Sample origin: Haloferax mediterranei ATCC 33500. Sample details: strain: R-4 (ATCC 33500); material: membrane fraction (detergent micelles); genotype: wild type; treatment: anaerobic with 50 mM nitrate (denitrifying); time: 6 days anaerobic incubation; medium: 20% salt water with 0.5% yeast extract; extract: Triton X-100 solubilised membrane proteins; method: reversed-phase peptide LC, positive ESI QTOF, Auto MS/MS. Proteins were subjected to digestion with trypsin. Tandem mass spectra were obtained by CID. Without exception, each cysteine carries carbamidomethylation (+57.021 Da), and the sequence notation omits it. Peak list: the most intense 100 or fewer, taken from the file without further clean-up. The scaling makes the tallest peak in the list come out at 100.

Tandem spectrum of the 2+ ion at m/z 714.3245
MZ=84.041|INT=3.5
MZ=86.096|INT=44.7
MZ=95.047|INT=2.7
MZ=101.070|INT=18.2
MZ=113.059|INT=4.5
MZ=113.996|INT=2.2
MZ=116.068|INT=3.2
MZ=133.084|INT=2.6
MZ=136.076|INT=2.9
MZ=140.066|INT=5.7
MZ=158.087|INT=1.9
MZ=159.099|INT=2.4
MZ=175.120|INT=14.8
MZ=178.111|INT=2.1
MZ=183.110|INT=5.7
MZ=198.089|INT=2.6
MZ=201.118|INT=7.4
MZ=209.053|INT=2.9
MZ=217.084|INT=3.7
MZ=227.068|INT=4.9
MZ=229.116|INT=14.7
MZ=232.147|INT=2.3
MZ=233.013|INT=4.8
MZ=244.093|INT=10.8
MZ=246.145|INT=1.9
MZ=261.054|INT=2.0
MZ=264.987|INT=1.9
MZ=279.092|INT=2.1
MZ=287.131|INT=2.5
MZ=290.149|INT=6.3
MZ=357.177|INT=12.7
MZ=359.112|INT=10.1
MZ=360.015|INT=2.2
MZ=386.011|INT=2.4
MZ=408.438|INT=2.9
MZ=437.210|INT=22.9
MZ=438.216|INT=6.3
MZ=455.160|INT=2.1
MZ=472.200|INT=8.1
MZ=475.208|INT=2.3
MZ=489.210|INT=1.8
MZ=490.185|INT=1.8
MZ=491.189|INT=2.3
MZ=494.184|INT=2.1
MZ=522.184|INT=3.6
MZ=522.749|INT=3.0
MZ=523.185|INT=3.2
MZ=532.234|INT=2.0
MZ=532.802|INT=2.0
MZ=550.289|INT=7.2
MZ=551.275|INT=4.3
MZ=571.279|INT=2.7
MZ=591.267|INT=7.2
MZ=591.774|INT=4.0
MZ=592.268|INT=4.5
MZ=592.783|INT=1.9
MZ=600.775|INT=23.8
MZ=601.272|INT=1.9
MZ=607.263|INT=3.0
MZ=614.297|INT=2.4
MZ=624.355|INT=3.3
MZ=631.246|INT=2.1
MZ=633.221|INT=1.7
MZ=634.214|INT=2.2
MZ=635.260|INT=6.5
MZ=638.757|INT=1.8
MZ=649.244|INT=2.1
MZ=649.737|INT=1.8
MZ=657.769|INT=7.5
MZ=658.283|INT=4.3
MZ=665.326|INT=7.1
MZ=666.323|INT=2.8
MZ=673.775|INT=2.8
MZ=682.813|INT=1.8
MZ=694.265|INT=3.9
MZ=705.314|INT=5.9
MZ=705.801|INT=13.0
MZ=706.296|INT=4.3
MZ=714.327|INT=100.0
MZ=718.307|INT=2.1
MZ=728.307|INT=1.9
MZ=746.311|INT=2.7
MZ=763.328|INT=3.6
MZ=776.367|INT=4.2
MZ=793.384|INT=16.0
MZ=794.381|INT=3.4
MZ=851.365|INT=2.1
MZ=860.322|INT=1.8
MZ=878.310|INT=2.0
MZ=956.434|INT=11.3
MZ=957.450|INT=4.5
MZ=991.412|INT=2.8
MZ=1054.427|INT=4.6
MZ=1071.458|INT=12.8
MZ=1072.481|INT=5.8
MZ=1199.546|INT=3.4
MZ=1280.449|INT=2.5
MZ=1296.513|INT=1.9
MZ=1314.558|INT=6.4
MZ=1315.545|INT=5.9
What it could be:
1. IDQDYQDIFDR, probability 99%
Modified residues: none | Molecular formula: C62H90N16O23 | Calculated mass: 1426.6365 Da | Intensity explained: 63% | Bonds covered: 10 of 10 | Protein: Adhesin (znuA, I3R775) | Position in protein: 210-220 | Organism: Haloferax mediterranei
Fragment ions: {"175.120": "y1", "290.149": "y2", "437.210": "y3", "550.289": "y4", "665.326": "y5", "793.384": "y6", "956.434": "y7", "1071.458": "y8", "1199.546": "y9", "1314.558": "y10", "229.116": "b2", "357.177": "b3", "472.200": "b4", "635.260": "b5", "763.328": "b6", "776.367": "y6-NH3", "1054.427": "y8-NH3", "591.267": "y9-H2O^2", "746.311": "b6-NH3", "705.314": "prec-H2O^2", "705.801": "prec-NH3^2", "714.327": "prec^2", "244.093": "internal-DQ", "522.184": "internal-DQDY", "86.096": "Imm-L/I", "101.070": "Imm-Q", "136.076": "Imm-Y", "438.216": "y3 13C", "591.774": "y9-H2O^2 13C", "706.296": "prec-NH3^2 13C", "794.381": "y6 13C"}